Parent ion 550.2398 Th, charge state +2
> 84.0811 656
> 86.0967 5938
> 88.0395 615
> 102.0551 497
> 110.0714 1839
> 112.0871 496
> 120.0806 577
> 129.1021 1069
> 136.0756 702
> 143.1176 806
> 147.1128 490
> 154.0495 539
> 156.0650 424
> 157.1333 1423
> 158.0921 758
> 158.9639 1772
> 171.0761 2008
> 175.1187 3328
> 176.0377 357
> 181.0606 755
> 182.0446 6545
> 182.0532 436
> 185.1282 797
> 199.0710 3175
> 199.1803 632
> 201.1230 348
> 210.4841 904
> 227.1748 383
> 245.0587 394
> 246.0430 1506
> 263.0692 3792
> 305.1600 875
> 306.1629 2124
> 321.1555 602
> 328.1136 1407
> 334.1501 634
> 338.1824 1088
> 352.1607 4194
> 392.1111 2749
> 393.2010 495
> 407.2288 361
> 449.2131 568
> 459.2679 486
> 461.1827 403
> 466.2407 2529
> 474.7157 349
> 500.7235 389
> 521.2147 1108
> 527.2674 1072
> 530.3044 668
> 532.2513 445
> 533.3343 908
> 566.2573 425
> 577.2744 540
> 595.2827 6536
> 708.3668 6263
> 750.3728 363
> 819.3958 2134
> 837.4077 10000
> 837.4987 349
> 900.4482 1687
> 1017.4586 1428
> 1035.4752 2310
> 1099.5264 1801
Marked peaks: y1 +R at 175.1187; y2 +Y at 338.1824; y3 +Q at 466.2407; y4 +E at 595.2827; y5 +L at 708.3668; y6 +E at 837.4077; b2 +DM[Oxidation] at 263.0692; b3 +E at 392.1111; y1-17 at 158.0921; y2-17 at 321.1555; y3-17 at 449.2131; y4-18 at 577.2744; y6-18 at 819.3958; b2-64 at 199.0710; b2-18 at 245.0587; b3-64 at 328.1136; a1 at 88.0395; imm L/I at 86.0967; imm E at 102.0551; imm R-17 at 112.0871; imm Y at 136.0756
Sequence: DM[Oxidation]ELEQYR
P(correct): 99%
Modified residues: oxidation on M2
Formula: C45H70N12O18S
Mass error: -0.1 ppm
Share of listed intensity explained: 53%
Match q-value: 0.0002
Taxon: Candidatus Nitrosocaldus

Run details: The sample was obtained from Candidatus Nitrosocaldus cavascurensis. Proteins were digested with trypsin. Note that the instrument was Q Exactive HF. Fragments with a clear isotope pattern were recalculated as singly charged ions.